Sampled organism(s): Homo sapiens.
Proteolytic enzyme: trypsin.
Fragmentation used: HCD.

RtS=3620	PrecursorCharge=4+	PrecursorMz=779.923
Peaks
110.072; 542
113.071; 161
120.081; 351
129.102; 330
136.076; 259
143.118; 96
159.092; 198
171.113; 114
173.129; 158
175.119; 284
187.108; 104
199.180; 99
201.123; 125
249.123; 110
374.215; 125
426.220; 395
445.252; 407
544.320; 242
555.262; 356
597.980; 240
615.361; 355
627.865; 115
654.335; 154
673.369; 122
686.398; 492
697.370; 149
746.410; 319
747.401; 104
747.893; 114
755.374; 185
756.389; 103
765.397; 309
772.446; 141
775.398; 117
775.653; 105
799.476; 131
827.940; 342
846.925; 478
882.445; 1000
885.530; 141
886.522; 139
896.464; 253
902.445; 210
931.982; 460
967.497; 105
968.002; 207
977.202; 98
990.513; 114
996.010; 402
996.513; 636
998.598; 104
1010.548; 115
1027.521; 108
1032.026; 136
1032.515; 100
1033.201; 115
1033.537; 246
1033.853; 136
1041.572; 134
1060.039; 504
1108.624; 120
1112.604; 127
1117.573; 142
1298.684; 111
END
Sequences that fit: {"GMGTALKLLLGAGAVAYGVRESVFTVEGGHR": 0.99}
Mods: none
Molecular formula: C138H226N40O40S
Calculated monoisotopic mass: 3115.6601 Da
Bond coverage: 15 of 30
From protein: Prohibitin-2 (PHB2, Q99623)
Position in protein: 18-48
Organism: Homo sapiens
Neutral mass: 3115.663 Da
Assigned peaks:
  175.119 y1+
  426.220 y4+
  555.262 y5+
  654.335 y6+
  755.374 y7+
  902.445 y8+
  765.397 y14++
  846.925 y15++
  882.445 y16++
  931.982 y17++
  967.497 y18++
  996.010 y19++
  1060.039 y21++
  772.446 b8+
  885.530 b9+
  998.598 b10+
  627.865 b14++
  756.389 y14-H2O++
  143.118 int LG-CO
  171.113 int LG
  173.129 int TV-CO
  187.108 int SV
  201.123 int TV
  249.123 int FT
  110.072 immonium H
  120.081 immonium F
  136.076 immonium Y
  968.002 y18++ isotope
  996.513 y19++ isotope